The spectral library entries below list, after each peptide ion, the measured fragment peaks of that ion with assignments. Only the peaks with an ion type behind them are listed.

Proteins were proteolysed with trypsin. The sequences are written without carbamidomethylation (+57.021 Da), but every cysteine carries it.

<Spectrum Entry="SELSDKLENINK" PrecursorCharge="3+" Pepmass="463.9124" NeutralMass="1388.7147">
<masses>102.055 129.102 130.086 147.113 189.087 217.082 244.129 261.156 331.163 357.176 444.247 488.282 530.785 617.321 713.381 730.411 858.493 1060.553</masses>
<heights>14 96 15 32 100 69 23 30 3 9 8 11 3 12 3 20 3 4</heights>
<ann>"imm E" "y1-H2O" "y1-NH3" "y1" "a2" "b2" "y2-NH3" "y2" "internal-SDK" "internal-LEN" "internal-LSDK" "y4" "y9²⁺" "y5" "y6-NH3" "y6" "y7" "y9"</ann>
</Spectrum>
Match confidence: 0.99

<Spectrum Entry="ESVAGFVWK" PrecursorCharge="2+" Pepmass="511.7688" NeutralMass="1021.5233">
<masses>72.081 84.044 84.081 102.055 120.081 129.102 130.086 147.113 159.092 171.112 189.087 199.071 217.082 298.140 316.165 333.192 375.201 432.259 636.358 707.385</masses>
<heights>100 22 24 10 36 18 11 14 11 3 4 10 3 8 4 19 5 3 16 16</heights>
<ann>"imm V" "imm E-H2O" "imm K-NH3" "a1" "imm F" "y1-H2O" "y1-NH3" "y1" "imm W" "internal-VA" "a2" "b2-H2O" "b2" "b3-H2O" "y2-NH3" "y2" "internal-VAGF" "y3" "y5" "y6"</ann>
</Spectrum>
Match confidence: 0.99